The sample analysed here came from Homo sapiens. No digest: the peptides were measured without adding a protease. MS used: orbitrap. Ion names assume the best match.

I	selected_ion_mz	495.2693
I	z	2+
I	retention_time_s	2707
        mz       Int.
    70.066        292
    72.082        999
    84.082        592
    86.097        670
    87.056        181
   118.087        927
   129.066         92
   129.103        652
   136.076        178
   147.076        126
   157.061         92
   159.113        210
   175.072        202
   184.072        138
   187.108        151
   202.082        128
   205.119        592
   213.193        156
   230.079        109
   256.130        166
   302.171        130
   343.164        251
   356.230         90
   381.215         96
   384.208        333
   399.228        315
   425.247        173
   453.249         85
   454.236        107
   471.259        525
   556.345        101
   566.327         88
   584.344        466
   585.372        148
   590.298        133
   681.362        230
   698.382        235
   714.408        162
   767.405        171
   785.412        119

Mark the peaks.
118.087 = y1 +V; 205.119 = y2 +S; 356.230 = b3 +KLN; 471.259 = b4 +D; 584.344 = b5 +L; 698.382 = b6 +N; 785.412 = b7 +S; 187.108 = y2-H2O; 453.249 = b4-H2O; 454.236 = b4-NH3; 566.327 = b5-H2O; 681.362 = b6-NH3; 767.405 = b7-H2O; 384.208 = b7-H2O(2+); 556.345 = a5; 147.076 = int(SS-CO); 157.061 = int(SS-H2O); 175.072 = int(SS); 184.072 = int(NS-H2O); 202.082 = int(NS); 230.079 = int(ND); 343.164 = int(LND); 72.082 = imm. V; 84.082 = imm. K-NH3; 86.097 = imm. L/I; 87.056 = imm. N

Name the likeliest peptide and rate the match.
#1 KLNDLNSSV, 99%

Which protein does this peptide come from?
Mitogen-activated protein kinase 6 (MAPK6, Q16659), residues 549 to 557.

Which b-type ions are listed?
b3, b4, b5, b6 and b7.

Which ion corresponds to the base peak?
It is imm. V at m/z 72.082: the immonium ion of valine.

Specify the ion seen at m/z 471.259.
m/z 471.259 corresponds to b4, i.e. the first 4 residues (KLND), charge 1+.